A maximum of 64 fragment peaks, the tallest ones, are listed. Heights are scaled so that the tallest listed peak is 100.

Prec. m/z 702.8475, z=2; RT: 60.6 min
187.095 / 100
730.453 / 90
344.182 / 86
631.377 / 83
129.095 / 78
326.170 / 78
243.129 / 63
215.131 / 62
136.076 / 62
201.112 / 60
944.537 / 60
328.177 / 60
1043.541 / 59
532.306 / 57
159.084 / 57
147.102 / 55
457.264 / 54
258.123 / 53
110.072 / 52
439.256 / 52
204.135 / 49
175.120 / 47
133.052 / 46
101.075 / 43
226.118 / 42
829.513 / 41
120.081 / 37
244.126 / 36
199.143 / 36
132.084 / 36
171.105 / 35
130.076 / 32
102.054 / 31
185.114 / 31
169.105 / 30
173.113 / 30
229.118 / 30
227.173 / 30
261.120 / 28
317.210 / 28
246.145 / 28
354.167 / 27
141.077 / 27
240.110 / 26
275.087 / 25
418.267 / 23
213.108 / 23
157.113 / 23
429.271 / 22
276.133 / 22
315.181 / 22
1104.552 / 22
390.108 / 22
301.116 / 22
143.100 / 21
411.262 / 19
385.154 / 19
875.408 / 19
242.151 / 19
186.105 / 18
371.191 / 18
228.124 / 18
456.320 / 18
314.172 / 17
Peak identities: 204.135: y(2) +GK | 418.267: y(4) +TL | 532.306: y(5) +N | 631.377: y(6) +V | 730.453: y(7) +V | 829.513: y(8) +V | 944.537: y(9) +D | 1104.552: y(10) +C(cam) | 301.116: b(3) +GEN | 102.054: imm E
Possible sequences:
1) GENC(cam)DVVVNTLGK | 90%
Formula: C57H97N17O22S; Precursor error: +6.4 ppm; Share of listed intensity explained: 19%; Protein's organism: Homo sapiens; Neutral mass: 1403.680 Da; Cleavage: one end was not made by the enzyme; Order taken from the database: G1-N3, T10-L11, G12-K13

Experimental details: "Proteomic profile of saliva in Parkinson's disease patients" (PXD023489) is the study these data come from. In terms of species, the sample is from Homo sapiens. Experimental condition: material: saliva. Enzymatic digestion was performed using trypsin. MS/MS acquired on Q Exactive.